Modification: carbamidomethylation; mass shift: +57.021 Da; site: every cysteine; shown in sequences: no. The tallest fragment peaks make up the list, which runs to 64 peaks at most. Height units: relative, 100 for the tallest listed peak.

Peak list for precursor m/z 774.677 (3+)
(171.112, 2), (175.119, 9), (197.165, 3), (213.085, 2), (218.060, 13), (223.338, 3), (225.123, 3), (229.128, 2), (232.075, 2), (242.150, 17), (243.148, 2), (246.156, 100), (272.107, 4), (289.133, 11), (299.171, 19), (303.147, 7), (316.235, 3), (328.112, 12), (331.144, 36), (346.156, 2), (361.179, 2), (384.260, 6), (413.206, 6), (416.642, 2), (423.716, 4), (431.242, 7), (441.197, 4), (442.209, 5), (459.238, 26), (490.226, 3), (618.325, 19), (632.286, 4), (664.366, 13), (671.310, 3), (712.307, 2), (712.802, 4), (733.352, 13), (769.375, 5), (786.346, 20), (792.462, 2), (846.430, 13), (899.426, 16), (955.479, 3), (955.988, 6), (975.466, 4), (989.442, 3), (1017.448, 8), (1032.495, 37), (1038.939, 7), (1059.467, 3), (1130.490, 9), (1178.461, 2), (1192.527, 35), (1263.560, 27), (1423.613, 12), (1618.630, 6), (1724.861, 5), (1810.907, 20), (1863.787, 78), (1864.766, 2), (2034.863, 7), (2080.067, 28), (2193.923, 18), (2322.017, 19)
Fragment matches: y1 at 175.119, y2 at 246.156, y3 at 361.179, y4 at 490.226, y5 at 618.325, y6 at 733.352, y7 at 846.430, y7++ at 423.716, y8 at 975.466, y9 at 1032.495, y10 at 1192.527, y11 at 1263.560, y11++ at 632.286, y12 at 1423.613, y12++ at 712.307, y16 at 1863.787, y18++ at 1017.448, y19 at 2193.923, b2 at 289.133, b3 at 346.156, b4 at 459.238, b6 at 671.310, b7 at 786.346, b8 at 899.426, b9 at 1059.467, b10 at 1130.490, b18++ at 1038.939, y2-NH3 at 229.128, b2-NH3 at 272.107, b4-NH3 at 442.209, a4 at 431.242, p at 2322.017, int. GL at 171.112, int. PD at 213.085, int. CG at 218.060, int. CA at 232.075, int. PDD at 328.112, int. CGL at 331.144, int. LPDD at 441.197
Top candidate: KCGLPDDLCACGELDKEDAR 99%
Mods: only the fixed ones | Molecular formula: C92H152N28O36S3 | Explained intensity: 77% | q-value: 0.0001 | Taxon: Nitrososphaera viennensis | Precursor neutral mass: 2321.009 Da

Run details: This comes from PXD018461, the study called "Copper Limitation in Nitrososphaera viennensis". The sample was obtained from Nitrososphaera viennensis EN76. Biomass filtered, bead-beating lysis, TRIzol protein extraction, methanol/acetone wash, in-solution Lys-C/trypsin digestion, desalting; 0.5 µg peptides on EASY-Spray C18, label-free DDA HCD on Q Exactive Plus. Sample conditions: strain: EN76; material: cells; treatment: copper limitation (TETA chelator); time: 13 days; extract: TRIzol protein extract. Peptides were generated by digestion with trypsin. Instrument for these spectra: Q Exactive Plus. The software merged each recognised isotope cluster into one peak at charge 1.